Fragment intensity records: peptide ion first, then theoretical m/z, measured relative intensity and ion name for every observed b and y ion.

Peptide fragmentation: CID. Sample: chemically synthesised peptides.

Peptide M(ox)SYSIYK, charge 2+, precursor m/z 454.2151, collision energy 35
147.113 | 14 "y1"; 235.075 | 33 "b2"; 310.176 | 81 "y2"; 337.181 | 3 "y5(2+)"; 398.138 | 26 "b3"; 423.260 | 27 "y3";
485.170 | 4 "b4"; 510.292 | 60 "y4"; 598.254 | 7 "b5"; 673.356 | 100 "y5"; 760.388 | 43 "y6"; 761.317 | 28 "b6"

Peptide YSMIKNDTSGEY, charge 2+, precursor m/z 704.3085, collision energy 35
251.103 | 10 "b2"; 311.124 | 4 "y2"; 368.145 | 7 "y3"; 369.186 | 1 "b6(2+)"; 382.143 | 19 "b3"; 455.177 | 13 "y4";
457.199 | 1 "y8(2+)"; 477.223 | 3 "b8(2+)"; 495.227 | 32 "b4"; 513.741 | 1 "y9(2+)"; 520.740 | 2 "b9(2+)"; 549.250 | 4 "b10(2+)";
556.225 | 12 "y5"; 579.261 | 32 "y10(2+)"; 613.772 | 100 "b11(2+)"; 622.777 | 14 "y11(2+)"; 623.322 | 14 "b5"; 671.252 | 5 "y6";
737.365 | 7 "b6"; 785.295 | 16 "y7"; 852.392 | 19 "b7"; 913.390 | 89 "y8"; 953.440 | 31 "b8"; 1026.474 | 35 "y9";
1040.472 | 31 "b9"; 1097.493 | 21 "b10"; 1157.514 | 26 "y10"; 1226.536 | 23 "b11"; 1244.546 | 6 "y11"

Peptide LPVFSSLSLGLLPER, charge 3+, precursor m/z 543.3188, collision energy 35
175.119 | 8 "y1"; 201.111 | 4 "y3(2+)"; 211.144 | 2 "b2"; 257.653 | 4 "y4(2+)"; 304.162 | 3 "y2"; 310.213 | 15 "b3";
314.195 | 4 "y5(2+)"; 342.706 | 4 "y6(2+)"; 399.248 | 9 "y7(2+)"; 401.214 | 100 "y3"; 457.281 | 8 "b4"; 499.306 | 26 "y9(2+)";
514.298 | 50 "y4"; 542.822 | 2 "y10(2+)"; 586.338 | 7 "y11(2+)"; 627.382 | 19 "y5"; 659.872 | 2 "y12(2+)"; 684.404 | 33 "y6";
709.406 | 3 "y13(2+)"; 744.429 | 9 "b7"; 757.932 | 1 "y14(2+)"; 797.488 | 4 "y7"; 831.461 | 7 "b8"; 884.520 | 2 "y8";
944.545 | 4 "b9"; 997.604 | 1 "y9"; 1001.567 | 9 "b10"; 1114.651 | 5 "b11"; 1227.735 | 2 "b12"

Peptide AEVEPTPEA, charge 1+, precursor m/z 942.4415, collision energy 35
300.155 | 1 "b3"; 316.150 | 40 "y3"; 417.198 | 3 "y4"; 429.198 | 12 "b4"; 514.251 | 100 "y5"; 526.251 | 1 "b5";
627.298 | 54 "b6"; 643.293 | 10 "y6"; 724.351 | 3 "b7"; 742.362 | 8 "y7"; 853.394 | 27 "b8"; 871.404 | 1 "y8"

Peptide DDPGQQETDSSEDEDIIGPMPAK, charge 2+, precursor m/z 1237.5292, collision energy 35
385.135 | 1 "b4"; 446.243 | 1 "y4"; 513.194 | 1 "b5"; 543.296 | 2 "y5"; 593.295 | 1 "y11(2+)"; 600.317 | 18 "y6";
641.253 | 2 "b6"; 701.332 | 1 "y13(2+)"; 713.401 | 6 "y7"; 770.295 | 4 "b7"; 802.361 | 1 "y15(2+)"; 826.486 | 4 "y8";
871.343 | 3 "b8"; 941.512 | 3 "y9"; 981.436 | 1 "y18(2+)"; 986.370 | 3 "b9"; 1045.465 | 1 "y19(2+)"; 1070.555 | 3 "y10";
1073.402 | 4 "b10"; 1122.502 | 100 "y21(2+)"; 1160.434 | 2 "b11"; 1180.016 | 3 "y22(2+)"; 1185.582 | 5 "y11"; 1289.476 | 2 "b12";
1314.625 | 4 "y12"; 1401.657 | 7 "y13"; 1404.503 | 1 "b13"; 1488.689 | 10 "y14"; 1533.546 | 2 "b14"; 1603.716 | 6 "y15";
1648.573 | 2 "b15"; 1704.763 | 8 "y16"; 1761.657 | 5 "b16"; 1833.806 | 5 "y17"; 1874.741 | 13 "b17"; 1931.762 | 2 "b18";
1961.865 | 3 "y18"

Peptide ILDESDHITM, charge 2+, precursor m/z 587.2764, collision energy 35
227.175 | 22 "b2"; 251.106 | 18 "y2"; 342.202 | 7 "b3"; 352.158 | 1 "y6(2+)"; 364.190 | 1 "y3"; 405.685 | 1 "b7(2+)";
416.679 | 1 "y7(2+)"; 462.227 | 3 "b8(2+)"; 471.245 | 6 "b4"; 474.192 | 3 "y8(2+)"; 501.249 | 3 "y4"; 512.751 | 32 "b9(2+)";
530.734 | 3 "y9(2+)"; 558.277 | 2 "b5"; 616.276 | 4 "y5"; 673.304 | 2 "b6"; 703.308 | 14 "y6"; 810.363 | 5 "b7";
832.351 | 11 "y7"; 923.447 | 38 "b8"; 947.378 | 100 "y8"; 1024.495 | 46 "b9"; 1060.462 | 9 "y9"

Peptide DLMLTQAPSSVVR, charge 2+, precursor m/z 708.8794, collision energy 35
229.118 | 4 "b2"; 274.187 | 3 "y2"; 322.690 | 1 "y6(2+)"; 358.208 | 1 "y7(2+)"; 360.159 | 17 "b3"; 373.256 | 2 "y3";
422.238 | 1 "y8(2+)"; 460.288 | 3 "y4"; 473.243 | 18 "b4"; 529.304 | 5 "y10(2+)"; 547.320 | 3 "y5"; 574.291 | 20 "b5";
594.824 | 16 "y11(2+)"; 644.373 | 100 "y6"; 651.366 | 1 "y12(2+)"; 702.349 | 1 "b6"; 715.410 | 54 "y7"; 773.386 | 65 "b7";
843.468 | 36 "y8"; 870.439 | 1 "b8"; 944.516 | 48 "y9"; 957.471 | 1 "b9"; 1044.503 | 2 "b10"; 1057.600 | 14 "y10";
1143.571 | 4 "b11"; 1188.641 | 1 "y11"; 1242.640 | 6 "b12"